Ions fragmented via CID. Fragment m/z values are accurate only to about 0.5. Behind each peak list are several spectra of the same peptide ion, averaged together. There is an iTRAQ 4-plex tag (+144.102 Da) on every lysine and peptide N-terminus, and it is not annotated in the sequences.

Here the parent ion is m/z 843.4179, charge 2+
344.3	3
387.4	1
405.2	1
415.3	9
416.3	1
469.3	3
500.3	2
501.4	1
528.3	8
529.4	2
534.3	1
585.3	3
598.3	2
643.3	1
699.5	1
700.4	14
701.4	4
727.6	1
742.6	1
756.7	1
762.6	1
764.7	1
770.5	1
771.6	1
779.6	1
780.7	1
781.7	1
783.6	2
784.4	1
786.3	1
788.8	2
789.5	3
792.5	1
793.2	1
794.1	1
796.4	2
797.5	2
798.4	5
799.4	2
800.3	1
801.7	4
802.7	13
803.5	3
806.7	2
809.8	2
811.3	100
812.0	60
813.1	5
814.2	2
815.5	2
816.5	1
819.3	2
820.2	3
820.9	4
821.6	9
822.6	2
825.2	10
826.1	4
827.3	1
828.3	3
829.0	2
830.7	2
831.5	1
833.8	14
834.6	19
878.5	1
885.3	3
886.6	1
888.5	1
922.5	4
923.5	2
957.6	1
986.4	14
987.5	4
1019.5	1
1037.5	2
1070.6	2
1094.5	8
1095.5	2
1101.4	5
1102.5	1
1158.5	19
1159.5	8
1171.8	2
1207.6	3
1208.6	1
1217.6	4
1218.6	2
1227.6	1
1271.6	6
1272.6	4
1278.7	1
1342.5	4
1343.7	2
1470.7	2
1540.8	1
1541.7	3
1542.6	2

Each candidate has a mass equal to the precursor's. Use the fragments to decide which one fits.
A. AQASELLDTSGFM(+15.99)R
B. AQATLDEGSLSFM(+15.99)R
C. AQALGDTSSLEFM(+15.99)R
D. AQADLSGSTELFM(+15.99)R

C fits best.

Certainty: 99%
Fragment ions: 834.6 -> prec-H2O++ | 1158.5 -> y10 | 700.4 -> b6 | 986.4 -> y8 | 415.3 -> b3 | 1159.5 -> y10 13C | 528.3 -> b4 | 1271.6 -> y11 | 798.4 -> y6 | 1101.4 -> y9 | 1217.6 -> b11 | 1342.5 -> y12 | 987.5 -> y8 13C | 701.4 -> b6 13C | 1272.6 -> y11 13C | 469.3 -> y3 | 585.3 -> b5 | 885.3 -> y7 | 344.3 -> b2 | 598.3 -> y4 | 1070.6 -> b10-H2O | 799.4 -> y6 13C | 1343.7 -> y12 13C | 529.4 -> b4 13C | 1218.6 -> b11 13C | 416.3 -> b3 13C | 1102.5 -> y9 13C